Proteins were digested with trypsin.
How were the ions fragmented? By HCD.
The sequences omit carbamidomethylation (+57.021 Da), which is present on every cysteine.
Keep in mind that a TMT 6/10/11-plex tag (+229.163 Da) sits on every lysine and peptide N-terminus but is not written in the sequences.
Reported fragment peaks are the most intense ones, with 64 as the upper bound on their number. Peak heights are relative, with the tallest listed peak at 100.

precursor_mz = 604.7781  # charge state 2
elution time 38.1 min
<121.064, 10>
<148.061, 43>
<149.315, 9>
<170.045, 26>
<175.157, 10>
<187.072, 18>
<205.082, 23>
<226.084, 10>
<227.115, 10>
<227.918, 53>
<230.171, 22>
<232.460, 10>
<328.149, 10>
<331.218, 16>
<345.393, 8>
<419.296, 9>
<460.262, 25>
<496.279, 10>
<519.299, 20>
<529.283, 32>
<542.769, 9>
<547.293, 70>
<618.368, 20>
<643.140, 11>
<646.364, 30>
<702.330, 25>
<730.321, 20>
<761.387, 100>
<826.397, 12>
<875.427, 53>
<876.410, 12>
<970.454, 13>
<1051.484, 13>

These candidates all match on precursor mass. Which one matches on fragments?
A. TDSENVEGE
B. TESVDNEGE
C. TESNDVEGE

B: TESVDNEGE.

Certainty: 0.99
Ion assignments: y1 (148.061) | y2 (205.082) | b1 (331.218) | b2 (460.262) | b3 (547.293) | b4 (646.364) | b5 (761.387) | b6 (875.427) | y2-H2O (187.072) | b3-H2O (529.283) | a3 (519.299) | a4 (618.368) | cleaved tag (230.171)